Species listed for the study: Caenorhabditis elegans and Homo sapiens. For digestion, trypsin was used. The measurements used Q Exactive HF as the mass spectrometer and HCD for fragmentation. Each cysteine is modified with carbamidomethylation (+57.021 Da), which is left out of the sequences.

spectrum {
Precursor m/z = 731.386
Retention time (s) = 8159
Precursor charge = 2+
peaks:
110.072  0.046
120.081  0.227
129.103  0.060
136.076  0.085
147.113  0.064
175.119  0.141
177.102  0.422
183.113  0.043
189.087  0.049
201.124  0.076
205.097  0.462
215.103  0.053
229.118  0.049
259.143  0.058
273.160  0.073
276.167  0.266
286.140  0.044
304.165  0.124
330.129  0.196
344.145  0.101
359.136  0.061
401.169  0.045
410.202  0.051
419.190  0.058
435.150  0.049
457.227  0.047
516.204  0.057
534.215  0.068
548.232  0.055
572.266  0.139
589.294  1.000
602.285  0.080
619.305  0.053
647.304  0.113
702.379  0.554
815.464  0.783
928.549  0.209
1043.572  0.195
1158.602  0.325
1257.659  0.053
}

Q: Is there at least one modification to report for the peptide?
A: No modifications to list.

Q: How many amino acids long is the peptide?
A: The peptide is 13 residues long.

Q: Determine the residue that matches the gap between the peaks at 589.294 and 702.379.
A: The gap amounts to 113.085; the matching residue is leucine or isoleucine (L/I) at residue mass 113.084.

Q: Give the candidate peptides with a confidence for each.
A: GFVDDIIIPSETR
Probability correct: 99%

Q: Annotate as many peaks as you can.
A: 120.08 immonium F, 175.12 y1+, 177.10 a2+, 201.12 internal-DI-CO, 205.10 b2+, 215.10 internal-VD, 229.12 internal-DI, 259.14 y2-NH3+, 276.17 y2+, 304.17 b3+, 330.13 internal-VDD, 344.15 internal-DDI, 419.19 b4+, 457.23 internal-DDII, 516.20 b5-H2O+, 534.22 b5+, 572.27 y5-NH3+, 589.29 y5+, 619.31 a6+, 647.30 b6+, 702.38 y6+, 815.46 y7+, 928.55 y8+, 1043.57 y9+, 1158.60 y10+, 1257.66 y11+